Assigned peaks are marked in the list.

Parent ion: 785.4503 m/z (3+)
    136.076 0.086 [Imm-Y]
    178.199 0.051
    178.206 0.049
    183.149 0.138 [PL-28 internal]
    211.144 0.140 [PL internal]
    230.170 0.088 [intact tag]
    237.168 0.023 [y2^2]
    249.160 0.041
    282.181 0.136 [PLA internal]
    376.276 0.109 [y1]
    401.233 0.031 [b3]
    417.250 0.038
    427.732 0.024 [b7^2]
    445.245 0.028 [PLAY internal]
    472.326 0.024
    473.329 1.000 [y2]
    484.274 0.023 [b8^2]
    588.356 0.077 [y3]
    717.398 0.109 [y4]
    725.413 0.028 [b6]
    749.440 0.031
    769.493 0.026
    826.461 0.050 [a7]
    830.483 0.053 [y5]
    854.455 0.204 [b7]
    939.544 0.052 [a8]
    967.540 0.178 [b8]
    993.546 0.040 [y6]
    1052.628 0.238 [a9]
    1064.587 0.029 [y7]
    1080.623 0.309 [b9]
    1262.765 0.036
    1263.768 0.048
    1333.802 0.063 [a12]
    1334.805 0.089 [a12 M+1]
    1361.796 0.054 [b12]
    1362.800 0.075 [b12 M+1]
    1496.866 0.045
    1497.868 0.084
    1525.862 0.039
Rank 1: MLRPLNELLPLAYIEDPK(tmt) (0.99)
PTMs: a TMT 6/10/11-plex tag on K18
Molecular formula: C106[13C]4H181N24[15N]O29S
Theoretical neutral mass: 2353.3282 Da
Precursor mass error: +0.4 ppm
Matched intensity: 87%
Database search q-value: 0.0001
Protein: Murinoglobulin-1 (Mug1, P28665)
Protein positions: 154-171
Precursor neutral mass: 2353.329 Da
Order taken from the database: M1-R3, P4-N6, P10-L11

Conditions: The sample comes from Mus musculus. The sample: run type: fraction series; material: liver; genotype: Hlcs floxed; time: 24 h fasted; tmt mix: eGFP-injected control and iCre-injected Hlcs liver knockout; fraction: 10. Proteolytic enzyme: trypsin. Measured on Orbitrap Fusion Lumos (HCD).